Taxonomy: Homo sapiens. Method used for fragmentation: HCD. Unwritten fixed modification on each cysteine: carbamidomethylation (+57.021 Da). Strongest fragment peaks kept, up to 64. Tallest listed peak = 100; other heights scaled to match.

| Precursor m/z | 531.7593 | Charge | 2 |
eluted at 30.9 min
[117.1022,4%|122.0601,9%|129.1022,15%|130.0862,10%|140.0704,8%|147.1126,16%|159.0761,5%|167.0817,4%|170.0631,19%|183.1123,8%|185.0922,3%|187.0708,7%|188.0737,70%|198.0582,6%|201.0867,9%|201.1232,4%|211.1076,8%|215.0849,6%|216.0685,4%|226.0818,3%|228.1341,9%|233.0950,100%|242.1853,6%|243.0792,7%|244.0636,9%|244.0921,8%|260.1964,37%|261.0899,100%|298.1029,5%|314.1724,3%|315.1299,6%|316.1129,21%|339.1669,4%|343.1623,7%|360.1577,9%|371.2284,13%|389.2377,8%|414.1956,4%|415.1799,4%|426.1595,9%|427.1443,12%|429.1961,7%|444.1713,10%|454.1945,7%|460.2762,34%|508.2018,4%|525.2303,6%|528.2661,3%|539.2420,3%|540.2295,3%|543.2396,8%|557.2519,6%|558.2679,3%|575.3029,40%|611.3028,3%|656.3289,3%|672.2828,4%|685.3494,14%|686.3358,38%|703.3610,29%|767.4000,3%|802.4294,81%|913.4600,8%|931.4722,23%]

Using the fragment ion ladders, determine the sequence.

The precursor, m/z 531.7593 with charge state 2+, has neutral mass 1061.504 Da.

For the y series, read from the C-terminus and start from water plus a proton (19.018):
y1 147.1126: +128.0948 = K
y2 260.1964: +113.0838 = L/I
y3 389.2377: +129.0413 = E
y4 460.2762: +71.0385 = A
y5 575.3029: +115.0267 = D
y6 703.3610: +128.0581 = Q
y7 802.4294: +99.0684 = V
y8 931.4722: +129.0428 = E
From the final y ion to the whole peptide (MH+): 131.04 = M

Stepping through the b ions from the N-terminus, beginning from a proton (1.007):
b2 261.0899: +260.0826 = a gap (could be E + M, in either order)
b3 360.1577: +99.0678 = V

MEVQDAELK, calculated mass 1061.506 Da, is the peptide that was matched. Telling L from I takes more than these masses.

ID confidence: very high
Peak labels: a2 (233.10) | b2 (261.09) | y7 (802.43) | y5 (575.30) | y6-NH3 (686.34) | y2 (260.20) | y4 (460.28) | y6 (703.36) | y8 (931.47) | int DAE (316.11) | y1 (147.11) | y1-H2O (129.10) | y6-H2O (685.35) | y3-H2O (371.23) | y1-NH3 (130.09) | int QDAE (444.17) | int AE (201.09) | int VQ (228.13) | b3 (360.16) | y3 (389.24) | y8-H2O (913.46) | int QD (244.09) | b2-H2O (243.08) | int DAEL (429.20) | int VQD (343.16) | int DA (187.07) | int QDA (315.13) | y2-H2O (242.19) | int DAE-H2O (298.10) | int DA-CO (159.08) | int VQDA (414.20) | int AEL (314.17)